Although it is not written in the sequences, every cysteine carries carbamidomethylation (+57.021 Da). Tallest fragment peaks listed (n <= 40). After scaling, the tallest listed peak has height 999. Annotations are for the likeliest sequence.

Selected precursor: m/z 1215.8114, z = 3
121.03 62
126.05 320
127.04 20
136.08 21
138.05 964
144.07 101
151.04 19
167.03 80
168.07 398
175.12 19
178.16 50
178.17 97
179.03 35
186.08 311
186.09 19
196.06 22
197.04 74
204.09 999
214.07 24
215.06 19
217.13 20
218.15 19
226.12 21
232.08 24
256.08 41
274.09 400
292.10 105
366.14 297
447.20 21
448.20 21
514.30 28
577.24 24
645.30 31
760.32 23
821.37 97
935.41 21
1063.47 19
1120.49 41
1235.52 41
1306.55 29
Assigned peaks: nothing assigned
Ranking: unidentified
Measured neutral mass: 3644.412 Da

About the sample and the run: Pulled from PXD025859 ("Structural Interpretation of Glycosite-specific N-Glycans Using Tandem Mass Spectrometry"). Recorded for this sample: organism: Mus musculus; material: brain; treatment: untreated; extract: C18 desalting, MAX then HILIC glycopeptide enrichment. Protein cleavage by trypsin. Instrument used: Orbitrap Fusion Lumos. Fragmentation used: HCD.